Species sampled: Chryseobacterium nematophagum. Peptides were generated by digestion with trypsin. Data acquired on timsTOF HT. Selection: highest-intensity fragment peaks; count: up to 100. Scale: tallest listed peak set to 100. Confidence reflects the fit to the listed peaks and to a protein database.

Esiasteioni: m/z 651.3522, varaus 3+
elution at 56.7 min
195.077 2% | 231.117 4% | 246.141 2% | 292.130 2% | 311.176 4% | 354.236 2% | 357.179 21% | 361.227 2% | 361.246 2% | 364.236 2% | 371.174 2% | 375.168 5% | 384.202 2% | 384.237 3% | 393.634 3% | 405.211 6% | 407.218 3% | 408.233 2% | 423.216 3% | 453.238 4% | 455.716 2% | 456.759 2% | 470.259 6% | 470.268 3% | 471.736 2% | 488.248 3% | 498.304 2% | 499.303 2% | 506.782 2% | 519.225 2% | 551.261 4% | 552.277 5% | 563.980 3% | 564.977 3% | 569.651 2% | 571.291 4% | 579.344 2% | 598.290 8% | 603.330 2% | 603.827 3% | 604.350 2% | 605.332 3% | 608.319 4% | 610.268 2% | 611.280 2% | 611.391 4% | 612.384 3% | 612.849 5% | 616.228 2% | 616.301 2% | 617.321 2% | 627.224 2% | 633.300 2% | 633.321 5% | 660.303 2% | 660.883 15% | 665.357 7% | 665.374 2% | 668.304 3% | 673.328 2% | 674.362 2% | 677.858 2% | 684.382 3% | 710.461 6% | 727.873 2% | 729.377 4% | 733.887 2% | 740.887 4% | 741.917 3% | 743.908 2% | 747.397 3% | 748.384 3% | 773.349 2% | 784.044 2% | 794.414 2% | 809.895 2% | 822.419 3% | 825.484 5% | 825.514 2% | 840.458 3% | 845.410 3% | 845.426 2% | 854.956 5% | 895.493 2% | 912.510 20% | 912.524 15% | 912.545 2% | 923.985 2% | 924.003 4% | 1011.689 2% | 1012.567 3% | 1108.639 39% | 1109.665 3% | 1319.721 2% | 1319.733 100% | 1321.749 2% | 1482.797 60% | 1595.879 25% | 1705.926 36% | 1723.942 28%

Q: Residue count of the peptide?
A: 17 residues.

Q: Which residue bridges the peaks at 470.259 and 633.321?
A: Observed 163.062, residue mass 163.063, matched to tyrosine (Y).

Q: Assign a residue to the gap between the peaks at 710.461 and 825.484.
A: Gap of 115.023 observed, consistent with residue mass 115.027 for aspartate (D).

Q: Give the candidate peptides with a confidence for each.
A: DIQLYPNPVSDVLHITK, 0.99

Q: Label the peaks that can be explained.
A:
b3 357.179
y3 361.246
internal LHI 364.236
internal YPN 375.168
internal QLY 405.211
b4-NH3 453.238
y8^2 456.759
b4 470.259
internal LYPN 488.248
y4 498.304
y11-NH3^2 603.330
a5 605.332
y5 611.391
b5-NH3 616.301
b5 633.321
y6 710.461
y7 825.484
y8-NH3 895.493
y8 912.510
y10 1108.639
y12 1319.733
y13 1482.797
y14 1595.879
y15-H2O 1705.926
y15 1723.942

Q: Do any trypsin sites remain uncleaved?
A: None present.

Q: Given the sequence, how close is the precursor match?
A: Since the calculated m/z is 651.3544, the error works out to -3.4 ppm.